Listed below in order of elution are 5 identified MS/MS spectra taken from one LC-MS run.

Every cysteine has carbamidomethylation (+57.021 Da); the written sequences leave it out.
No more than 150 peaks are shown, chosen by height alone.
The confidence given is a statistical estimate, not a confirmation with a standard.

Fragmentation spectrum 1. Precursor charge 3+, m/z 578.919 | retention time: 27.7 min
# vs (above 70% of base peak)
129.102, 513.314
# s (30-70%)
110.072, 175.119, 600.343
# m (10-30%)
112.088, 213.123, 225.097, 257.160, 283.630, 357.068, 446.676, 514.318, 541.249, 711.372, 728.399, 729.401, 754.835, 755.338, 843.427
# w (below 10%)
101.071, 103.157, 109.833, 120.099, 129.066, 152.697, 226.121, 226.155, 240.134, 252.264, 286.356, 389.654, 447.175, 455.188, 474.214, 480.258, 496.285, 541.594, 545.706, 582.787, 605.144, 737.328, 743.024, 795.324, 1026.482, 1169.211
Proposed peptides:
- KEESHS[Phospho]NDQSPQIR (90%)
- KEES[Phospho]HSNDQSPQIR (5%)
Localization is not certain.
Explained intensity: 63%; Cleavages seen: 6 of 13
Fragment ions for the leading candidate: imm. Q (101.071), imm. H (110.072), imm. R-NH3 (112.088), y1 (175.119), int(SH) (225.097), b2-H2O (240.134), y4^2 (257.160), b8-H3PO4^2 (455.188), b4 (474.214), y4-NH3 (496.285), y4 (513.314), y4 M+1 (514.318), y5 (600.343), y6-NH3 (711.372), y6 (728.399), y6 M+1 (729.401), y13-H3PO4^2 (754.835), y13-H3PO4^2 M+1 (755.338), y13-NH3^2 (795.324), y7 (843.427), y9-H3PO4 (1026.482)

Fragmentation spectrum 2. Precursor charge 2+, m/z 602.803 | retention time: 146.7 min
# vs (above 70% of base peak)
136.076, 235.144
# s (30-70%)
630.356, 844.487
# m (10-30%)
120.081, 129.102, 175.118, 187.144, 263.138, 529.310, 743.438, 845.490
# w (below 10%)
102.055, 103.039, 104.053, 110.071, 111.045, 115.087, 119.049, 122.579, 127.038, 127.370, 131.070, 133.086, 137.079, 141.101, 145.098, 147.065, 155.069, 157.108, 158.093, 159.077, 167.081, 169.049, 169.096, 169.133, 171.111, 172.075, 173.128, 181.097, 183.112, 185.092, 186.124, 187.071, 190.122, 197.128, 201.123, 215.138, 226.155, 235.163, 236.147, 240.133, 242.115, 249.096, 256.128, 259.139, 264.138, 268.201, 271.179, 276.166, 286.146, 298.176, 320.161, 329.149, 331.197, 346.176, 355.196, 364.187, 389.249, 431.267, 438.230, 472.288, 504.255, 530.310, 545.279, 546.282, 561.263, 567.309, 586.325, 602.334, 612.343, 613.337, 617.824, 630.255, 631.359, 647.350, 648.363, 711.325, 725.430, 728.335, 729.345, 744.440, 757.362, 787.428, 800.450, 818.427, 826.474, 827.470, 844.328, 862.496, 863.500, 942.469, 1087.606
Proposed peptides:
- YVTLTGT[Phospho]ITR (95%)
Explained intensity: 75%; Cleavages seen: 6 of 9
Fragment ions: imm. Y (136.076), imm. Y M+1 (137.079), y1-H2O (157.108), y1-NH3 (158.093), int(TG) (159.077), int(VT-CO) (173.128), y1 (175.118), int(VT-H2O) (183.112), int(TL-CO) (187.144), int(TL-H2O) (197.128), int(VT) (201.123), int(TL) (215.138), a2 (235.144), a2 M+1 (236.147), y2-NH3 (259.139), b2 (263.138), y2 (276.166), b3-H2O (346.176), b3 (364.187), y3 (389.249), y4-H3PO4 (472.288), y5-H3PO4 (529.310), y5-H3PO4 M+1 (530.310), y6-H3PO4 (630.356), y6-H3PO4 M+1 (631.359), y6 (728.335), y6 M+1 (729.345), y7-H3PO4 (743.438), y7-H3PO4 M+1 (744.440), y8-H3PO4 (844.487), y8-H3PO4 M+1 (845.490), y8 (942.469)

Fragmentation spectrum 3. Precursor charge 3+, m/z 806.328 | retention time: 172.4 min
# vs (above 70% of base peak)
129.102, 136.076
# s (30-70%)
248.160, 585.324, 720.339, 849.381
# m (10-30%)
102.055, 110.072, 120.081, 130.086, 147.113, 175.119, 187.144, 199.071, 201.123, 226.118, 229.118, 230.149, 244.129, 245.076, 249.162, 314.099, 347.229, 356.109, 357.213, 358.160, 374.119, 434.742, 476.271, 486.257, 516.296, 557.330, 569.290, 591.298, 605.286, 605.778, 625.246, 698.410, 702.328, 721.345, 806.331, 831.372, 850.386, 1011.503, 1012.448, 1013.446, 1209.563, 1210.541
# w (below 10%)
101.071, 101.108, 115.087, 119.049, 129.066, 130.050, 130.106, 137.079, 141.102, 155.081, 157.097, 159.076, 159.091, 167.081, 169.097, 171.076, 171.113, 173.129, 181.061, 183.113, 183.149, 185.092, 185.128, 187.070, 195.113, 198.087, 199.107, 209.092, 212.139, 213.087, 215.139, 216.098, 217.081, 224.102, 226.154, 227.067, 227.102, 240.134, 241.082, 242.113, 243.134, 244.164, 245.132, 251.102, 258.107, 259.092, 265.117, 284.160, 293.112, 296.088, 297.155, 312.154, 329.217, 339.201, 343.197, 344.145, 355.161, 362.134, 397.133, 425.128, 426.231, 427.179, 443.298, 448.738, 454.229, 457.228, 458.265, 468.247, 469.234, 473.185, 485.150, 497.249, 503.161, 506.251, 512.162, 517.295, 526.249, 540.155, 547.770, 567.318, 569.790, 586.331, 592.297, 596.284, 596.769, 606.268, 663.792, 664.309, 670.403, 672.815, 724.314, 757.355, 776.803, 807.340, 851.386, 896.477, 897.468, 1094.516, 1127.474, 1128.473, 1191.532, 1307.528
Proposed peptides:
- KDIEVLS[Phospho]EDT[Phospho]DYEEDEVTK (99%)
Explained intensity: 64%; Cleavages seen: 14 of 18
Fragment ions: a1 (101.108), imm. E (102.055), y1-H2O (129.102), y1-NH3 (130.086), y1-H2O M+1 (130.106), imm. Y (136.076), imm. Y M+1 (137.079), y1 (147.113), int(VT-CO) (173.129), int(VT-H2O) (183.113), int(VT) (201.123), int(IE-CO) (215.139), int(ED-CO) (217.081), b2-H2O (226.118), int(ED-H2O) (227.067), b2-NH3 (227.102), int(DI) (229.118), y2-H2O (230.149), int(EE-H2O) (241.082), int(IE) (243.134), b2 (244.129), int(ED) (245.076), b2 M+1 (245.132), y2 (248.160), y2 M+1 (249.162), int(EE) (259.092), int(YE-CO) (265.117), b5-H2O^2 (284.160), int(YE) (293.112), a3 (329.217), b3-H2O (339.201), int(DEV) (344.145), y3 (347.229), int(EED-H2O) (356.109), b3 (357.213), int(DIE) (358.160), int(EED) (374.119), b8-H3PO4^2 (448.738), int(DIEV) (457.228), y4-H2O (458.265), b4-H2O (468.247), b4-NH3 (469.234), int(EDEV) (473.185), y4 (476.271), b4 (486.257), int(EEDE) (503.161), b9-H3PO4^2 (506.251), a5 (557.330), b5-H2O (567.318), b5 (585.324), b5 M+1 (586.331), y5 (591.298), y5 M+1 (592.297), b6 (698.410), y6-H2O (702.328), y6 (720.339), y6 M+1 (721.345), y7-H2O (831.372), y7 (849.381), y7 M+1 (850.386), y7 M+2 (851.386), b8-H3PO4 (896.477), b9-H3PO4 (1011.503), y8 (1012.448), y8 M+1 (1013.446), y9 (1127.474), y9 M+1 (1128.473), b11-H3PO4 (1307.528)

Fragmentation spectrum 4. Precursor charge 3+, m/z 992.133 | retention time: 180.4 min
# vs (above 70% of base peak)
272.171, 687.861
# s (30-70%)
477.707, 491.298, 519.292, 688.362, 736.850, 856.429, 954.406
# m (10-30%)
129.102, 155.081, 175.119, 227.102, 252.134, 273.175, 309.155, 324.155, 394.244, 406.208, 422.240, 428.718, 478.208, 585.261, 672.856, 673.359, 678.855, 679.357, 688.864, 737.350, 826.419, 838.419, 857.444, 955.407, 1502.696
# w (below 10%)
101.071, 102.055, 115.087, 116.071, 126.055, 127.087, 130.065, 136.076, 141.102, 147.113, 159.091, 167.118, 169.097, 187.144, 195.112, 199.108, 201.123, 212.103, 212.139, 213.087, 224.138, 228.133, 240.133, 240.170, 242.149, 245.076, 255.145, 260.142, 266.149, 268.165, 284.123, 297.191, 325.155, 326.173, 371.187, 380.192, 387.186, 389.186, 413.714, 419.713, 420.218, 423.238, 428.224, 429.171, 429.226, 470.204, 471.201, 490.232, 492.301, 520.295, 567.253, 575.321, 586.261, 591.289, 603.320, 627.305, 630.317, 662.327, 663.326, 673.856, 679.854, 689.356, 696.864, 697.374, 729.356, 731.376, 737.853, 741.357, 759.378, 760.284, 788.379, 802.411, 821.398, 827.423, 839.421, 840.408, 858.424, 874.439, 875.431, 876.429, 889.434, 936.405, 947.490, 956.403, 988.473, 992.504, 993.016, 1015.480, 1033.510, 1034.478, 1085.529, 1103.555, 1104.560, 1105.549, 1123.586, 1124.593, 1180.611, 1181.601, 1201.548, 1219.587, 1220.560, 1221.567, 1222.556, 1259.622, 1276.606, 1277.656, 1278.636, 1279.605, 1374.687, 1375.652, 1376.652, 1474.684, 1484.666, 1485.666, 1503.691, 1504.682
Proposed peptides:
- MKETIQGTGSWGPEPPGPGIPPAYSS[Phospho]PR (90%)
- MKETIQGTGSWGPEPPGPGIPPAYS[Phospho]SPR (10%)
Localization is not certain.
Explained intensity: 65%; Cleavages seen: 15 of 27
Fragment ions for the leading candidate: imm. Q (101.071), imm. E (102.055), int(GP-CO) (127.087), imm. Y (136.076), int(PA-CO) (141.102), int(GP) (155.081), imm. W (159.091), int(PP-CO) (167.118), int(PA) (169.097), y1 (175.119), int(PP) (195.112), int(PE-CO) (199.108), int(GPG) (212.103), int(PE) (227.102), int(IQ) (242.149), int(PPG) (252.134), y2-NH3 (255.145), b2 (260.142), int(PPA) (266.149), int(PGI) (268.165), y2 (272.171), y2 M+1 (273.175), int(GPE) (284.123), int(PGPG) (309.155), int(PEP) (324.155), y7-H3PO4^2 (380.192), b3 (389.186), int(PPGPG) (406.208), int(PGPGI) (422.240), y4-H3PO4 (428.224), y8-H3PO4^2 (428.718), int(WGPE) (470.204), y8^2 (477.707), y8^2 M+1 (478.208), b4 (490.232), int(PPGPGI) (519.292), int(PPGPGI) M+1 (520.295), a5 (575.321), y5-H3PO4 (591.289), b5 (603.320), y6-H3PO4 (662.327), y6-H3PO4 M+1 (663.326), y14-H3PO4^2 (687.861), y14-H3PO4^2 M+1 (688.362), y14-H3PO4^2 M+2 (688.864), b6 (731.376), y14^2 (736.850), y14^2 M+1 (737.350), y14^2 M+2 (737.853), y7-H3PO4 (759.378), y8-H3PO4 (856.429), b8 (889.434), y8-H2O (936.405), y8 (954.406), y8 M+1 (955.407), y8 M+2 (956.403), b10-H2O (1015.480), b10 (1033.510), y20-H2O^2 (1034.478), y11-H3PO4 (1123.586), y11-H3PO4 M+1 (1124.593), y12-H3PO4 (1180.611), b11 (1219.587), y11 (1221.567), b25-H2O^2 (1259.622), b12 (1276.606), y13-H3PO4 (1277.656), y13 (1375.652), y13 M+1 (1376.652), b14-H2O (1484.666), b14-NH3 (1485.666), b14 (1502.696), b14 M+1 (1503.691), b14 M+2 (1504.682)

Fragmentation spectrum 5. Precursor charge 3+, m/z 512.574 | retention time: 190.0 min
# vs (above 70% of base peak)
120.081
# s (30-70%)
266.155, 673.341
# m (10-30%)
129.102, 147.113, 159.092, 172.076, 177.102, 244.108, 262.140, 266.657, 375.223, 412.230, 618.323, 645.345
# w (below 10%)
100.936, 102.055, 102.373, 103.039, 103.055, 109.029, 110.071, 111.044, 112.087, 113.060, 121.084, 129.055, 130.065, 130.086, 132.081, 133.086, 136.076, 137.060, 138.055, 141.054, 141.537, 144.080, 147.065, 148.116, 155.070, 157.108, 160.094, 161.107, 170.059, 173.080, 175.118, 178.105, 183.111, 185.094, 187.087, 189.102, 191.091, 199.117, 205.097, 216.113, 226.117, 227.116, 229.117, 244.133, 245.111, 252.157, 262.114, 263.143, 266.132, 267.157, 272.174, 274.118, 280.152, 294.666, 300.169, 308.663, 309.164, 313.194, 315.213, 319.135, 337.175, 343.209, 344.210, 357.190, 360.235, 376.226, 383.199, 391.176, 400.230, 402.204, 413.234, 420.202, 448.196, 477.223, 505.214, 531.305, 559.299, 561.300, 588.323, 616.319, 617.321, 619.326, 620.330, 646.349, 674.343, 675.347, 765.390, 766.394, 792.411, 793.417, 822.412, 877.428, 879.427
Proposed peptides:
- RSVS[Phospho]FGGFGWIDK (95%)
Explained intensity: 67%; Cleavages seen: 9 of 12
Fragment ions: imm. R-NH3 (112.087), imm. F (120.081), imm. F M+1 (121.084), y1-H2O (129.102), y1-NH3 (130.086), y1 (147.113), y1 M+1 (148.116), imm. W (159.092), imm. W M+1 (160.094), int(FG-CO) (177.102), int(FG-CO) M+1 (178.105), int(FG) (205.097), int(GW-CO) (216.113), b2-NH3 (227.116), int(ID) (229.117), int(GW) (244.108), int(GW) M+1 (245.111), y2 (262.140), y2 M+1 (263.143), int(WI-CO) (272.174), b5-H3PO4^2 (280.152), int(WI) (300.169), b6-H3PO4^2 (308.663), b6-H3PO4^2 M+1 (309.164), a3 (315.213), b7-H3PO4^2 (337.175), b3 (343.209), b3 M+1 (344.210), int(GWI) (357.190), y3 (375.223), y3 M+1 (376.226), y6^2 (383.199), int(FGW) (391.176), b4-H3PO4 (412.230), b4-H3PO4 M+1 (413.234), int(GFGW) (448.196), b5-H3PO4 (559.299), y4 (561.300), b6-H3PO4 (616.319), b6-H3PO4 M+1 (617.321), y5 (618.323), y5 M+1 (619.326), y5 M+2 (620.330), b7-H3PO4 (673.341), b7-H3PO4 M+1 (674.343), b7-H3PO4 M+2 (675.347), y6 (765.390), y6 M+1 (766.394), y7 (822.412), b9-H3PO4 (877.428), y8 (879.427)

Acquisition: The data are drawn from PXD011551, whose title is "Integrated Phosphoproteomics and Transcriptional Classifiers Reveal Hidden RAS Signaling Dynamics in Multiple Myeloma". This one is from Homo sapiens. Sample conditions: health: multiple myeloma; strain: AMO-1; extract: phosphopeptide enrichment (Fe3+-IMAC). Digestion: trypsin. For these measurements the instrument was Q Exactive Plus and fragmentation was done by HCD.